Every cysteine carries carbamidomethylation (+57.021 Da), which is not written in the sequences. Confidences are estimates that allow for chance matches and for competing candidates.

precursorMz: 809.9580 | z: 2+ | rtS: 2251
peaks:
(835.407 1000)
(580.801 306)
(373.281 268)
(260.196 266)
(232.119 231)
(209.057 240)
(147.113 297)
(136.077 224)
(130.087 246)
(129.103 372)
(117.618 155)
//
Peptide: RSQATQYPNISLIK
Chance of being right: 90%
Precursor error: +10.9 ppm
Matched intensity: 74%
Backbone bonds with an ion: 4 of 13
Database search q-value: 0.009
Peak labels: 129.103 y1-H2O; 130.087 y1-NH3; 136.077 imm Y; 147.113 y1; 260.196 y2; 373.281 y3; 835.407 b7

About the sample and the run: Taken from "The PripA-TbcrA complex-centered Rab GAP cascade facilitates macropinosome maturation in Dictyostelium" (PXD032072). The specimen is from Dictyostelium discoideum. The study identifies the PripA-TbcrA complex acting as a Rab GAP cascade during macropinosome maturation in Dictyostelium. Proteins bound to PripA-GFP were pulled down with anti-GFP beads, separated by SDS-PAGE, and each lane was cut into three slices for LC-MS/MS. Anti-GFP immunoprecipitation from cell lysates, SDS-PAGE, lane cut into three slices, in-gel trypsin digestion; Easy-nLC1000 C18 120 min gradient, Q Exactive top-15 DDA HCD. The proteins had been digested by trypsin. MS2 spectra: HCD, acquired on Q Exactive.